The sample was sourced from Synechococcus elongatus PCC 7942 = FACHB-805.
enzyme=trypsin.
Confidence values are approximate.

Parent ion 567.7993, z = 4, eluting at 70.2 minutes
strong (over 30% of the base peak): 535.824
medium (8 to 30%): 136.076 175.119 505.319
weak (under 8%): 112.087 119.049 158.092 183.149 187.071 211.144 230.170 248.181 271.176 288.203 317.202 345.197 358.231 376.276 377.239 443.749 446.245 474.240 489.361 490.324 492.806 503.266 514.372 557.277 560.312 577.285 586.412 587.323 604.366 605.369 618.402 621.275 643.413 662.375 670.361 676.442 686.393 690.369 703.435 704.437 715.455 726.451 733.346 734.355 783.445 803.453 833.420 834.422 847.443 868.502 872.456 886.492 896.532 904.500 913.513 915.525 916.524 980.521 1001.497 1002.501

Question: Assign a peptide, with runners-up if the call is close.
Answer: (+229.16)-SEMLLTM(+15.99)ADC(+57.02)GVPIEK(+229.16)
Match probability: 0.99

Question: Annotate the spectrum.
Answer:
230.170	cleaved tag
317.202	b1
358.231	y4^2
376.276	y1
446.245	b2
505.319	y2
577.285	b3
618.402	y3
662.375	a4
690.369	b4
715.455	y4
803.453	b5
886.492	b6-H2O
904.500	b6
Another precursor seems to contribute: (+229.16)-DM(+15.99)EIILR [z=2] - y1 175.119, y2 288.203, y4 514.372, b3 621.275, y5 643.413, b4 734.355, b5 847.443